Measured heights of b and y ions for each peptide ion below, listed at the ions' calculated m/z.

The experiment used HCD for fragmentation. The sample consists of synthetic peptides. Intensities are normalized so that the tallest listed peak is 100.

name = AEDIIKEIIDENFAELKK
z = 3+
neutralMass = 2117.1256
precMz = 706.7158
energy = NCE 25
ProductMz | Relative intensity | assignment
147.113 | 16 | y(1)
201.087 | 55 | b(2)
275.208 | 10 | y(2)
316.114 | 47 | b(3)
368.224 | 5 | y(6)²⁺
388.292 | 12 | y(3)
400.213 | 1 | b(7)²⁺
425.245 | 14 | y(7)²⁺
429.198 | 28 | b(4)
456.755 | 6 | b(8)²⁺
489.766 | 29 | y(8)²⁺
517.334 | 11 | y(4)
542.282 | 15 | b(5)
547.280 | 27 | y(9)²⁺
570.811 | 10 | b(10)²⁺
588.372 | 42 | y(5)
603.822 | 19 | y(10)²⁺
635.332 | 6 | b(11)²⁺
660.364 | 5 | y(11)²⁺
670.377 | 4 | b(6)
692.354 | 8 | b(12)²⁺
724.885 | 12 | y(12)²⁺
735.440 | 25 | y(6)
765.888 | 13 | b(13)²⁺
788.933 | 33 | y(13)²⁺
799.420 | 24 | b(7)
801.406 | 5 | b(14)²⁺
845.475 | 56 | y(14)²⁺
849.483 | 26 | y(7)
865.928 | 5 | b(15)²⁺
902.017 | 21 | y(15)²⁺
912.504 | 47 | b(8)
922.470 | 1 | b(16)²⁺
959.530 | 100 | y(16)²⁺
978.525 | 15 | y(8)
986.517 | 1 | b(17)²⁺
1024.052 | 6 | y(17)²⁺
1025.588 | 18 | b(9)
1093.552 | 35 | y(9)
1140.615 | 18 | b(10)
1206.636 | 8 | y(10)
1269.657 | 8 | b(11)
1319.721 | 2 | y(11)
1383.700 | 6 | b(12)
1448.763 | 2 | y(12)
1530.769 | 1 | b(13)
//

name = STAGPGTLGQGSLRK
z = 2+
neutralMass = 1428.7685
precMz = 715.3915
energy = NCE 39
ProductMz | Relative intensity | assignment
147.113 | 4 | y(1)
189.087 | 17 | b(2)
260.124 | 2 | b(3)
303.214 | 7 | y(2)
317.146 | 7 | b(4)
373.219 | 1 | y(7)²⁺
416.298 | 5 | y(3)
429.761 | 1 | y(8)²⁺
480.285 | 4 | y(9)²⁺
503.330 | 5 | y(4)
508.796 | 3 | y(10)²⁺
557.322 | 32 | y(11)²⁺
560.352 | 28 | y(5)
585.833 | 14 | y(12)²⁺
621.352 | 6 | y(13)²⁺
688.410 | 15 | y(6)
745.432 | 100 | y(7)
858.516 | 54 | y(8)
959.563 | 24 | y(9)
1016.585 | 39 | y(10)
1113.637 | 46 | y(11)
1170.659 | 30 | y(12)
1241.696 | 15 | y(13)
//

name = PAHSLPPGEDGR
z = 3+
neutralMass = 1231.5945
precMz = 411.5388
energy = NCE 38
ProductMz | Relative intensity | assignment
153.582 | 1 | b(3)²⁺
169.097 | 2 | b(2)
175.119 | 15 | y(1)
197.098 | 3 | b(4)²⁺
232.140 | 92 | y(2)
253.640 | 1 | b(5)²⁺
302.166 | 7 | b(6)²⁺
306.156 | 17 | b(3)
315.646 | 22 | y(6)²⁺
347.167 | 21 | y(3)
364.172 | 10 | y(7)²⁺
393.188 | 28 | b(4)
476.210 | 8 | y(4)
506.272 | 13 | b(5)
533.231 | 51 | y(5)
630.284 | 100 | y(6)
727.337 | 6 | y(7)
927.453 | 1 | y(9)
//

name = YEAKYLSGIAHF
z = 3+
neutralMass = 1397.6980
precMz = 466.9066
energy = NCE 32
ProductMz | Relative intensity | assignment
166.086 | 100 | y(1)
293.113 | 23 | b(2)
303.145 | 65 | y(2)
364.150 | 9 | b(3)
374.182 | 38 | y(3)
487.266 | 9 | y(4)
492.245 | 13 | b(4)
518.285 | 13 | y(9)²⁺
544.288 | 36 | y(5)
618.325 | 7 | y(11)²⁺
631.320 | 69 | y(6)
655.309 | 17 | b(5)
744.404 | 35 | y(7)
768.393 | 6 | b(6)
907.467 | 50 | y(8)
912.446 | 7 | b(8)
//